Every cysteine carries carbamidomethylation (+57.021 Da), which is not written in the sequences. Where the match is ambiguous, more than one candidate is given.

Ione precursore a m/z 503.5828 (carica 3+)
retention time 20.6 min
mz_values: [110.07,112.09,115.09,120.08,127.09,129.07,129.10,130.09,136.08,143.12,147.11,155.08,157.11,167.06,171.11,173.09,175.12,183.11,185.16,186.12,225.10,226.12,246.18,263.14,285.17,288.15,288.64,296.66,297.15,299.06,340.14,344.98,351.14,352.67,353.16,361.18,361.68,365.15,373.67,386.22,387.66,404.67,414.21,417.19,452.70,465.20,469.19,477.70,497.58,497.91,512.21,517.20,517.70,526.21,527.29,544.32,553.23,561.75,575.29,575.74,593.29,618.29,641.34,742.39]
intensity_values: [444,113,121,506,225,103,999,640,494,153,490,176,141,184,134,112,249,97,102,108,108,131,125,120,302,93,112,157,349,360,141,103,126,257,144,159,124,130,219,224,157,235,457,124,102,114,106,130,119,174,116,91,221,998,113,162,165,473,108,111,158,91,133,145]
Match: RQEINEENVIVK, carrying a calcium ion in place of two protons (+37.947 Da) at an undetermined site [very likely]
Precursor neutral mass: 1507.727 Da
Identified fragments: 147.11: y1; 246.18: y2; 285.17: b2; 414.21: b3; 527.29: b4; 641.34: b5; 404.67: b6²⁺; 469.19: b7²⁺; 526.21: b8²⁺; 575.74: b9²⁺; 129.10: y1-H2O; 130.09: y1-NH3; 517.20: b8-H2O²⁺; 517.70: b8-NH3²⁺; 386.22: a3; 497.58: prec-H2O³⁺; 497.91: prec-NH3³⁺; 112.09: imm(R-NH3)

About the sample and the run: Protease for the digest: trypsin. Peptide fragmentation: HCD.